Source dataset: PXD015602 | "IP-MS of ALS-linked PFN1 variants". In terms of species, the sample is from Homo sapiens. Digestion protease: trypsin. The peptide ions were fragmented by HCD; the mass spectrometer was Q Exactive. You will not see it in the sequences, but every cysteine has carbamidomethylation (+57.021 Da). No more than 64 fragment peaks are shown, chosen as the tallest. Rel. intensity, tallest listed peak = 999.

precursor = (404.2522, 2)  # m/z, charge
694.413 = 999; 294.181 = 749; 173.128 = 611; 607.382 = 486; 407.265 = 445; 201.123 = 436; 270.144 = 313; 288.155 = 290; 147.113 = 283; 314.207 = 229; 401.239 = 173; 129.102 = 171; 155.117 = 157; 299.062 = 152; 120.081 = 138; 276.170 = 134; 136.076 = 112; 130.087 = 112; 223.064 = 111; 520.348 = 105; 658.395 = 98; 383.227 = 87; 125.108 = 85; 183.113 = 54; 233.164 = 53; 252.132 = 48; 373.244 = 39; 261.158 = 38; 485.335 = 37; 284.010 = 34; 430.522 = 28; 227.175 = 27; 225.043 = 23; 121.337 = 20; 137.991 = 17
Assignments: y1 147.113; y2 294.181; y3 407.265; y4 520.348; y5 607.382; y6 694.413; b2 201.123; b3 288.155; b4 401.239; y1-H2O 129.102; y1-NH3 130.087; y2-H2O 276.170; b2-H2O 183.113; b3-H2O 270.144; b4-H2O 383.227; a2 173.128; a4 373.244; IL internal 227.175; LF-CO internal 233.164; LF internal 261.158; SIL internal 314.207; F immonium 120.081
Suggested sequence: LSSILFK - 99%
Molecular formula: C39H66N8O10 | Monoisotopic mass: 806.4902 Da | Share of listed intensity explained: 87% | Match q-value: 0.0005 | From protein: Protein diaphanous homolog 2 (DIAPH2, O60879) | Residues: 794-800 | Protein's organism: Homo sapiens | Observed mass: 806.490 Da | Residues the ladder does not order: none